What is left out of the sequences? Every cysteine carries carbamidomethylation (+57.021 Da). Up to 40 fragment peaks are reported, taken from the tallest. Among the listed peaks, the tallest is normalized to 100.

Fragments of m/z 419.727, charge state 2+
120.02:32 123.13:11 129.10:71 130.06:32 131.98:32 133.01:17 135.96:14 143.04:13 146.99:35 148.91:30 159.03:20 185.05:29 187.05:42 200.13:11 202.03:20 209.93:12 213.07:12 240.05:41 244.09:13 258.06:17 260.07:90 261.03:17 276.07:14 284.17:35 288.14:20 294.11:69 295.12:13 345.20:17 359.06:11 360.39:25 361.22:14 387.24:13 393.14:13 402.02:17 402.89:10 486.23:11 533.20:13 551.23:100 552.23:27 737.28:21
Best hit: TWGTVFK 99%
Mods: none
Cleavages seen: 6 of 6
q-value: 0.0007
Protein's organism: Homo sapiens
Order taken from the database: none
Peak annotations: 146.99 = y1; 294.11 = y2; 393.14 = y3; 551.23 = y5; 737.28 = y6; 288.14 = b2; 345.20 = b3; 129.10 = y1-18; 533.20 = y5-18; 260.07 = a2; 276.07 = y2-18 or y5^2; 120.02 = Imm-F; 159.03 = Imm-W; 552.23 = y5 13C

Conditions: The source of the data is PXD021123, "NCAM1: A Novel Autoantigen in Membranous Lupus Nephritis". Sample source (organism): Homo sapiens. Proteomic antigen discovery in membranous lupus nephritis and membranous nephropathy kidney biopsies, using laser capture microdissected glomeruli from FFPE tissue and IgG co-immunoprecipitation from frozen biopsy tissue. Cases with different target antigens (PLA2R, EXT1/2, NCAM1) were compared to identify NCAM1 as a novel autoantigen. Sample conditions: material: frozen kidney biopsy tissue; extract: IgG co-immunoprecipitation (protein G beads). The protein sample was treated with trypsin for digestion. The mass spectrometer used for acquisition was Orbitrap Fusion Lumos. MS2 resolution: low (0.5 m/z tolerance).